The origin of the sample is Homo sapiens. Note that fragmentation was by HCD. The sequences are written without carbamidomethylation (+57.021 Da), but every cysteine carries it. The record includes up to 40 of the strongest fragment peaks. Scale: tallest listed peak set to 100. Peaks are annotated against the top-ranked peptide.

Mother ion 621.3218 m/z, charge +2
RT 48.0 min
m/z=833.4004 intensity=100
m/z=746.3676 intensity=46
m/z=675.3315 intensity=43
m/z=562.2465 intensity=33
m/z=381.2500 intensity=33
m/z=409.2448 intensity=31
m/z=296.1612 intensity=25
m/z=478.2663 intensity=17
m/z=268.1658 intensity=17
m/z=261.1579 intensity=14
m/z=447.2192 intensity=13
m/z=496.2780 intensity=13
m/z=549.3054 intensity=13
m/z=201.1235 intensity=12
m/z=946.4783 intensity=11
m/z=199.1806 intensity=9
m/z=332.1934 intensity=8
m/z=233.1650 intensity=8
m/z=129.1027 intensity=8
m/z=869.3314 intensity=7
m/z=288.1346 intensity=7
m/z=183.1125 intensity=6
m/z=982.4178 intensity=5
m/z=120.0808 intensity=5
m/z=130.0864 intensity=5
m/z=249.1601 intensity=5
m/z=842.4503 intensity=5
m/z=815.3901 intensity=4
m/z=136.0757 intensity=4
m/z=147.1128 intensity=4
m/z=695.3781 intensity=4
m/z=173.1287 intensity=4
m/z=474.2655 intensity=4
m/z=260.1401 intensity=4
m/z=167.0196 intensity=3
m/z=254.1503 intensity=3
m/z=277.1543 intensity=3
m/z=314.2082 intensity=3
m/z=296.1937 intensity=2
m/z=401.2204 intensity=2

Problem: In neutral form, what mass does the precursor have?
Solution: Mass (neutral) 1240.629 Da, computed as (m/z − 1.00728) × 2.

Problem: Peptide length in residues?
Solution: The peptide has 12 residues.

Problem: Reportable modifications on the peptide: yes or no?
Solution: Yes, it is modified: cyclisation to pyroglutamate on the N-terminus.

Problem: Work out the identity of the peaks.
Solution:
147.1128  y1
261.1579  y2
332.1934  y3
447.2192  y4
562.2465  y5
675.3315  y6
746.3676  y7
833.4004  y8
946.4783  y9
296.1612  b3
409.2448  b4
496.2780  b5
129.1027  y1-18
130.0864  y1-17
815.3901  y8-18
478.2663  b5-18
549.3054  b6-18
268.1658  a3
381.2500  a4
173.1287  internal IS-28
183.1125  internal IS-18
201.1235  internal IS
314.2082  internal IIS

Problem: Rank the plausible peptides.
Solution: (pyro)-QAIISALDDANK
Certainty: very strong, 99%